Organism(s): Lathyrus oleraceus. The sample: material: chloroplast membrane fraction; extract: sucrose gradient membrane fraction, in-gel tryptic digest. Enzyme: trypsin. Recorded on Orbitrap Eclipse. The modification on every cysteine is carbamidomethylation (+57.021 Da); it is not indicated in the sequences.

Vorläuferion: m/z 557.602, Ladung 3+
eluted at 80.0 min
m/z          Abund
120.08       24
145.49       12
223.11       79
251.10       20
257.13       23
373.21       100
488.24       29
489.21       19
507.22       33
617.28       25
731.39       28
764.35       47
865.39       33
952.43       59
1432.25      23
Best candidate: SYANALVSTFEDPEK 0.99
Matched intensity: 89%; Cleavages seen: 8 of 14; Species: Pisum sativum; Observed mass: 1669.784 Da; Order taken from the database: S1-Y2, A3-A5, L6-V7, P13-K15
Matched peaks:
- 120.08: immonium F
- 223.11: a2+
- 251.10: b2+
- 257.13: ANA internal
- 373.21: y3+
- 488.24: y4+
- 489.21: b5-H2O+
- 507.22: b5+
- 617.28: y5+
- 764.35: y6+
- 865.39: y7+
- 952.43: y8+